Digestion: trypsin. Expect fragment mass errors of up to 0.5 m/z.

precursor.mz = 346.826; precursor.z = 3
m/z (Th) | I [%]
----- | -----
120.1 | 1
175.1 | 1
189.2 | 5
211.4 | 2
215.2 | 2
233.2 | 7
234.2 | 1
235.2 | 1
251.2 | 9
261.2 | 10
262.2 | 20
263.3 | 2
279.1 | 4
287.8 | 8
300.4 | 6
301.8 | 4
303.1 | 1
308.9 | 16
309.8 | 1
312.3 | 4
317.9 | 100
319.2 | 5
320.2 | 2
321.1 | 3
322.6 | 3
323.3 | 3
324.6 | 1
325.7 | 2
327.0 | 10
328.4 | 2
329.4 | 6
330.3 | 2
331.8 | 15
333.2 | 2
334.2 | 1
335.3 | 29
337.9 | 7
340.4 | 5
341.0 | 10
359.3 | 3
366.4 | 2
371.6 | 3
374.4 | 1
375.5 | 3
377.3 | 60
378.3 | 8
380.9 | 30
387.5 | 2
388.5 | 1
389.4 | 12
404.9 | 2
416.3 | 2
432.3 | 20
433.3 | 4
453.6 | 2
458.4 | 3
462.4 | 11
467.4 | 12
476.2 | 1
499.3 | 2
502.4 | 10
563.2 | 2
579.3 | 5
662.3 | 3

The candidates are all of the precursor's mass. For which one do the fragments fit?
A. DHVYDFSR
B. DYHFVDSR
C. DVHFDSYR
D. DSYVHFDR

Best fit: B
The b and y ion matches total 5 for A, 15 for B, 6 for C and 7 for D.

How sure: firm
Fragment assignments:
ion	m/z
y3	377.3
y6^2	380.9
y2	262.2
y7^3	308.9
b5^2	331.8
b6^2	389.4
y7^2	462.4
b2-18	261.2
prec-18^3	341.0
a2	251.2
y3 isotope	378.3
b2	279.1
y5^2	312.3
b5	662.3